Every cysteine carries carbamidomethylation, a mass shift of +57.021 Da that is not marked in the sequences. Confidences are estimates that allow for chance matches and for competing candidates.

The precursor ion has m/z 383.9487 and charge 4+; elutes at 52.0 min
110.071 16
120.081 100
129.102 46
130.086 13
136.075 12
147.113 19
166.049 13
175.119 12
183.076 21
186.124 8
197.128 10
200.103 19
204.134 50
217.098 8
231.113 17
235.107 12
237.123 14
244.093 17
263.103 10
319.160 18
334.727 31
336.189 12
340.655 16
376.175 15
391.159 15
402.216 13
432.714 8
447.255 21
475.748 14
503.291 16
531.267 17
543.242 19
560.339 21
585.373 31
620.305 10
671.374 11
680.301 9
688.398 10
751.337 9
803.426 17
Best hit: LAQNELIAHCHAR, 90%
Modifications: only the fixed ones | Elemental formula: C64H105N23O19S | Monoisotopic mass: 1531.7678 Da | Explained intensity: 14% | Bonds covered: 5 of 12 | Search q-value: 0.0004 | From protein: Aldo-keto reductase family 1 member A1 (Akr1a1, Q9JII6) | Taxon: Mus musculus | Precursor neutral mass: 1531.766 Da | Termini: one end was not made by the enzyme | Order not shown by the fragments: L1-L6, C10-A12
Assigned peaks:
110.071 imm. H
175.119 y1
340.655 y5²⁺
376.175 y6²⁺
432.714 y7²⁺
543.242 y4
680.301 y5
751.337 y6

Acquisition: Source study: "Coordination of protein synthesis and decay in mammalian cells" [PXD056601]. The sample was taken from Mus musculus. enzyme=trypsin. Spectra were acquired by HCD fragmentation; the instrument was Orbitrap Exploris 480.